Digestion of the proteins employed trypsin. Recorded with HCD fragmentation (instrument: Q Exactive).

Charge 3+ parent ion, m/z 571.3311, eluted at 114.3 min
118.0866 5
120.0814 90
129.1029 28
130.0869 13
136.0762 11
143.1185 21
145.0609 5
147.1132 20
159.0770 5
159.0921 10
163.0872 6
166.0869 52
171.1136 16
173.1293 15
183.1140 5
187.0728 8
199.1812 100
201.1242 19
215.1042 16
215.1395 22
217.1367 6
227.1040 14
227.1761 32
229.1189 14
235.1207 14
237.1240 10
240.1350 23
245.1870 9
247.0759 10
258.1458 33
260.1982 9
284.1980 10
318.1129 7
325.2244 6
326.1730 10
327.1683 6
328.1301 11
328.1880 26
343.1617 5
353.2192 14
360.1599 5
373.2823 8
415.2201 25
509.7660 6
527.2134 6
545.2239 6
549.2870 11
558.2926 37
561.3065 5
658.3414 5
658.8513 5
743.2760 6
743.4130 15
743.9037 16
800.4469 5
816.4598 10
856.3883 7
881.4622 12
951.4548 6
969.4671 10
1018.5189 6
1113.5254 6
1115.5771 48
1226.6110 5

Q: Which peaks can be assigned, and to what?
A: y1 = 147.1132; y2 = 260.1982; y3 = 373.2823; y7 = 881.4622; y8 = 1018.5189; y8++ = 509.7660; y9 = 1115.5771; y9++ = 558.2926; b2 = 227.1761; b3 = 284.1980; y1-H2O = 129.1029; y1-NH3 = 130.0869; y9-H2O++ = 549.2870; a2 = 199.1812; internal GIS-H2O = 240.1350; internal GIS = 258.1458; immonium Y = 136.0762

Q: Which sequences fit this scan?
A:
  LLGISLPHTEYDLLK - confident, 99%